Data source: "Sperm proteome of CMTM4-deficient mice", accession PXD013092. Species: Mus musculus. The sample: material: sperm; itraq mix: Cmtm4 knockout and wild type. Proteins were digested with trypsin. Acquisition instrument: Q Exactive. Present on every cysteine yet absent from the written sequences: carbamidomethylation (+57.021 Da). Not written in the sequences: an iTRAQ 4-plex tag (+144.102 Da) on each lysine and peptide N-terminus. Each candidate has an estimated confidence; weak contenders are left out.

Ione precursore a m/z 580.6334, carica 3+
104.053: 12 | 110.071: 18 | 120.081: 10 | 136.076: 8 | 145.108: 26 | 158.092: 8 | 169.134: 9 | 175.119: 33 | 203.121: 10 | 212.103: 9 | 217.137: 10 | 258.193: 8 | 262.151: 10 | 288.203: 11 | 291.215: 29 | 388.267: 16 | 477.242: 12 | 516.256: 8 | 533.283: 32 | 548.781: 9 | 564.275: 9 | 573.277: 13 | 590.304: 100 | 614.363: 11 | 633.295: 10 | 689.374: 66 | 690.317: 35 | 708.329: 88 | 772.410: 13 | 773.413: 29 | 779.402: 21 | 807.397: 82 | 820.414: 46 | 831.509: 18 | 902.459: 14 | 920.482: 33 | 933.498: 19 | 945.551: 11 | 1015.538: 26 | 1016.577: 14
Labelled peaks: {"y1": 175.12, "y4": 533.28, "y5": 590.30, "y6": 689.37, "y7": 820.41, "y8": 933.50, "b4": 477.24, "b5": 564.28, "b7": 708.33, "b8": 807.40, "b9": 920.48, "y1-NH3": 158.09, "y4-NH3": 516.26, "y5-NH3": 573.28, "y9-NH3": 1015.54, "b6-H2O": 633.30, "b7-H2O": 690.32, "a8": 779.40, "PN internal": 212.10, "imm(M)": 104.05, "imm(F)": 120.08, "tag ion": 145.11}
Assignment: SSGTSSGVLMVGPNFR 99%
Modifications: only the fixed ones; Elemental formula: C71[13C]3H122N21[15N]O24S; Calculated mass: 1738.8794 Da; Precursor error: -0.6 ppm; Explained intensity: 74%; Cleavages seen: 9 of 15; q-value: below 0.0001; Protein: Casein kinase I isoform gamma-2 (Csnk1g2, Q8BVP5); Neutral mass: 1738.878 Da; Stretches of unproven order: S1-T4, S6-G7, P13-F15